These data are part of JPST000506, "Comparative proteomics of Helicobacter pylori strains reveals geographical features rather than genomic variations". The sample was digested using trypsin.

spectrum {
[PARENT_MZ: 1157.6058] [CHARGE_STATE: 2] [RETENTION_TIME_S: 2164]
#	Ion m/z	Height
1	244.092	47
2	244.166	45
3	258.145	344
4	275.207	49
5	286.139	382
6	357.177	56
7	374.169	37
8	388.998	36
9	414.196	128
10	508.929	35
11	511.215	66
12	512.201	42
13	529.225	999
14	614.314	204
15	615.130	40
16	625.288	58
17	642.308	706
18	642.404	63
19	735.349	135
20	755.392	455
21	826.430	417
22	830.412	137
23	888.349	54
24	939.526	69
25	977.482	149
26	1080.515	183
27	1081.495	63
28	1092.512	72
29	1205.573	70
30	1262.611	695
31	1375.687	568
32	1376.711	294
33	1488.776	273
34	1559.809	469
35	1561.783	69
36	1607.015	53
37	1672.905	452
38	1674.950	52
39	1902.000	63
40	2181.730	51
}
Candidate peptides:
  (cam)-DLQDIIAILGLDELSEEDKK (0.65)
  D(cam)LQDIIAILGLDELSEEDKK (0.10)
The fragments leave the site open.
Precursor neutral mass: 2313.197 Da
Annotated peaks for the leading candidate:
int(QD)	244.09
a2	258.15
y2	275.21
b2	286.14
int(LQD)	357.18
b3	414.20
b4-H2O	511.22
b4-NH3	512.20
b4	529.23
a5	614.31
b5-NH3	625.29
b5	642.31
y6	735.35
b6	755.39
b7	826.43
y8	977.48
y9	1092.51
y10	1205.57
y11	1262.61
y12	1375.69
y13	1488.78
y14	1559.81
y15	1672.91